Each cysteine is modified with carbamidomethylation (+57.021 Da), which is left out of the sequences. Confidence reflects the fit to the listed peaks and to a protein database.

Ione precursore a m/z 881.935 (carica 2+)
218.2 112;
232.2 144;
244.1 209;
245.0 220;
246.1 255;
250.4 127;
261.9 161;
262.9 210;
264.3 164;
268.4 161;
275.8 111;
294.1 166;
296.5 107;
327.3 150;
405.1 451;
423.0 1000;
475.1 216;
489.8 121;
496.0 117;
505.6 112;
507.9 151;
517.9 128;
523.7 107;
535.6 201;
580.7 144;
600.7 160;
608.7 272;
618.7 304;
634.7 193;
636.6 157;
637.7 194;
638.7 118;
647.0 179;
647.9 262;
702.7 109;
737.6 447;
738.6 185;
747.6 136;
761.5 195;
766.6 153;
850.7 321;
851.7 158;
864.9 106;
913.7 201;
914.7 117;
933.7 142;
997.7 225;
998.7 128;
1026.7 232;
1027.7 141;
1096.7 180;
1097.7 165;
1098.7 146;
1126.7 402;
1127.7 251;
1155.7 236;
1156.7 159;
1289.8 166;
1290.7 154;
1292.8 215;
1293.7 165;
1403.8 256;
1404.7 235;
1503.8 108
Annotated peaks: 637.7 [y5]; 766.6 [y6]; 913.7 [y7]; 1026.7 [y8]; 1155.7 [y9]; 1292.8 [y10]; 647.0 [y10 2+]; 737.6 [b6]; 850.7 [b7]; 997.7 [b8]; 1126.7 [b9]; 1289.8 [b10]; 1403.8 [b11]; 702.7 [b11 2+ or y11-H2O 2+]; 738.6 [b6 iso1]; 851.7 [b7 iso1]; 914.7 [y7 iso1]; 998.7 [b8 iso1]; 1027.7 [y8 iso1]; 1127.7 [b9 iso1]; 1156.7 [y9 iso1]; 1290.7 [b10 iso1]; 1293.7 [y10 iso1]; 1404.7 [b11 iso1]
Candidates:
- IEVEHELFEYNVNK, probability 0.99
Modifications: none
Calculated monoisotopic mass: 1761.8574 Da
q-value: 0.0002

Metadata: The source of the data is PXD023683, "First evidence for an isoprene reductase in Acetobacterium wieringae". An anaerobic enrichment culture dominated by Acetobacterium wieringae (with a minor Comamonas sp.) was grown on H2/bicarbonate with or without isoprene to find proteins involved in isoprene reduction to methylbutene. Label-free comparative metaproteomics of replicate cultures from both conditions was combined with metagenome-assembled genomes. Sample conditions: organism: enrichment culture (Acetobacterium wieringae and Comamonas sp.); material: cells; medium: H2/bicarbonate minimal medium; treatment: isoprene; time: 10 days. Proteins were digested with trypsin. The mass spectrometer used was Orbitrap Fusion Lumos, with HCD as the fragmentation method. Fragment masses are of low resolution, good to about 0.5 m/z.